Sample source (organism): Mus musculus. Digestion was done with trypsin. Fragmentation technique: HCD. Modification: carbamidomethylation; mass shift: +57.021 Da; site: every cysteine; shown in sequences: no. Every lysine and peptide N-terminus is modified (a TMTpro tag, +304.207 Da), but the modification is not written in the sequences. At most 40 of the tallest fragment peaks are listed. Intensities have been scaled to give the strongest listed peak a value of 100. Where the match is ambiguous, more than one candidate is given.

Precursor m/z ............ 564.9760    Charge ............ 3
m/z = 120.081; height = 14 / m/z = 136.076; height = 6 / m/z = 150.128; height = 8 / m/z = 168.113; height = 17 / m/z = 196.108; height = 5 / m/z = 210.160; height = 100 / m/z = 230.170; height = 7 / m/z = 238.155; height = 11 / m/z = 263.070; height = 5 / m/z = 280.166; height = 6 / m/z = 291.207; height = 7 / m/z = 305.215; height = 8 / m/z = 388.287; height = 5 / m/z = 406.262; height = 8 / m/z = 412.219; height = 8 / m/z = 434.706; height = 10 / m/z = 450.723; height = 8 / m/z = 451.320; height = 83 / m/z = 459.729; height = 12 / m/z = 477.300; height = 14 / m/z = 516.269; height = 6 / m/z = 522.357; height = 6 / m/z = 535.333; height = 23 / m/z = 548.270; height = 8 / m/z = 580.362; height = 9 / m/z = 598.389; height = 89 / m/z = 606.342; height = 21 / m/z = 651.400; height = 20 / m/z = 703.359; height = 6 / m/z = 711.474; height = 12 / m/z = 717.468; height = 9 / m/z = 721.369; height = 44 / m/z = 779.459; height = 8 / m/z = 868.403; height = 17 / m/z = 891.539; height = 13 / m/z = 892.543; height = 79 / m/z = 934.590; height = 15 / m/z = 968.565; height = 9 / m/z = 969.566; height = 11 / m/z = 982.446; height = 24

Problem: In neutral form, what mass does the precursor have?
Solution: M = (m/z − 1.00728) × 3 = 1691.906 Da.

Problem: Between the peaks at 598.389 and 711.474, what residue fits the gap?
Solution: Delta = 113.085; match: leucine or isoleucine (L/I) (residue mass 113.084).

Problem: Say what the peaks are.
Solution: {"120.081": "imm. F", "263.070": "internal DM[+15.9949]", "305.215": "whole tag", "406.262": "b1", "451.320": "y1", "477.300": "b2", "598.389": "y2", "606.342": "b3", "703.359": "b4-H2O", "711.474": "y3", "721.369": "b4", "868.403": "b5", "982.446": "b6"}

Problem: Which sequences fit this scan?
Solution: TAEDM[+15.9949]NLFK, probability 0.99